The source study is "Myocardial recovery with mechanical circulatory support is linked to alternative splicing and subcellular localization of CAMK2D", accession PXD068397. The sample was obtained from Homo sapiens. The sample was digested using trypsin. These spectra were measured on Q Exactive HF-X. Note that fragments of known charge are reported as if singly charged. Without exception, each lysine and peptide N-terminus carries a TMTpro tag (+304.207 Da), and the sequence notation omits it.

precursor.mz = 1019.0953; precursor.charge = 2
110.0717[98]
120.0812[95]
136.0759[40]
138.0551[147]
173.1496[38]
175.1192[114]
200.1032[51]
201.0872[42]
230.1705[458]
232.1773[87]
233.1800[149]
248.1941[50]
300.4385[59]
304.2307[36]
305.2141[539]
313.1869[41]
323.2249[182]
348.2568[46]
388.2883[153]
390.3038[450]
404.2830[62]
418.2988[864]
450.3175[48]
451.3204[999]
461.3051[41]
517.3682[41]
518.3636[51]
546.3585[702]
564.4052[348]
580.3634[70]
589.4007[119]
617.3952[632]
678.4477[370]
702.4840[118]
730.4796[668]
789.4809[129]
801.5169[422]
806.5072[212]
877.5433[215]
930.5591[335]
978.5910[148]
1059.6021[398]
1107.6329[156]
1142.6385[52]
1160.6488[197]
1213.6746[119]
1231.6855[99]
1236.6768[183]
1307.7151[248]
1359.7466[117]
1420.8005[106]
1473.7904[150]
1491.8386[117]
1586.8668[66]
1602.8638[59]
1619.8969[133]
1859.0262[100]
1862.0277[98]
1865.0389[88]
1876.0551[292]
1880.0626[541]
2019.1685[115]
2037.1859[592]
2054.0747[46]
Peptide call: IQALAEETAQNLK - high
PTMs: only the fixed ones | Mass error: -0.1 ppm | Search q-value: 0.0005 | From protein: Exocyst complex component 8 (EXOC8, Q8IYI6) | Residues: 48-60 | Organism: Homo sapiens | Measured neutral mass: 2036.176 Da | Order not fixed by the main ion series: none
Matched peaks: int QA at 200.1032, int AE at 201.0872, tag ion at 305.2141, int QAL at 313.1869, a1 at 390.3038, b1 at 418.2988, y1 at 451.3204, a2 at 518.3636, b2 at 546.3585, y2 at 564.4052, a3 at 589.4007, b3 at 617.3952, y3 at 678.4477, a4 at 702.4840, b4 at 730.4796, y4-NH3 at 789.4809, b5 at 801.5169, y4 at 806.5072, y5 at 877.5433, b6 at 930.5591, y6 at 978.5910, b7 at 1059.6021, y7 at 1107.6329, b8-H2O at 1142.6385, b8 at 1160.6488, b9-H2O at 1213.6746, b9 at 1231.6855, y8 at 1236.6768, y9 at 1307.7151, b10 at 1359.7466, y10 at 1420.8005, b11 at 1473.7904, y11 at 1491.8386, b12 at 1586.8668, y12-NH3 at 1602.8638, y12 at 1619.8969, precursor at 2037.1859